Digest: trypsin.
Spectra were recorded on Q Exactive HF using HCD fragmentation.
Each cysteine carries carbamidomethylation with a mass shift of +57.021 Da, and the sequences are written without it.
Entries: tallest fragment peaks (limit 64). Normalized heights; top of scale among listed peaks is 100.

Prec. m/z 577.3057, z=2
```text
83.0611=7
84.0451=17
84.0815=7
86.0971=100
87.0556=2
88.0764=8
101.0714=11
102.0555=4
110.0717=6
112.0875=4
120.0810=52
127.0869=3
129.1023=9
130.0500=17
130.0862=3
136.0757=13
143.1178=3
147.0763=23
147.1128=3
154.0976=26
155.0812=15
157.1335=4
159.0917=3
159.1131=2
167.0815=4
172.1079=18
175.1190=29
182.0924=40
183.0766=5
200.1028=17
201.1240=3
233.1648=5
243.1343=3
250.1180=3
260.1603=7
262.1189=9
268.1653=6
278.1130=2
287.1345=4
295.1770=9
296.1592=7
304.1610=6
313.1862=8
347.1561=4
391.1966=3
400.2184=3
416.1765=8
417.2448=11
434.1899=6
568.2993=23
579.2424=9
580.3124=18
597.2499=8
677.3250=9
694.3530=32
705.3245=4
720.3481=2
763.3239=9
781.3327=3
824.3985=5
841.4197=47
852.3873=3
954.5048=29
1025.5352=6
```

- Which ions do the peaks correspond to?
  175.1190 y1, 304.1610 y2, 417.2448 y3, 580.3124 y4, 694.3530 y5, 841.4197 y6, 954.5048 y7, 1025.5352 y8, 200.1028 b2, 313.1862 b3, 287.1345 y2-NH3, 400.2184 y3-NH3, 677.3250 y5-NH3, 824.3985 y6-NH3, 182.0924 b2-H2O, 183.0766 b2-NH3, 295.1770 b3-H2O, 296.1592 b3-NH3, 101.0714 a1, 172.1079 a2, 568.2993 prec-H2O 2+, 243.1343 internal LE, 250.1180 internal NY-CO, 262.1189 internal FN, 278.1130 internal NY, 391.1966 internal NYL, 84.0451 Imm-E-H2O, 86.0971 Imm-L/I, 87.0556 Imm-N, 102.0555 Imm-E, 112.0875 Imm-R-NH3, 120.0810 Imm-F, 136.0757 Imm-Y

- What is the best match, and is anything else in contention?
  QAIFNYLER (99%)

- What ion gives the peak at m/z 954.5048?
  m/z 954.5048 = y7; the last 7 residues (IFNYLER), charge 1+.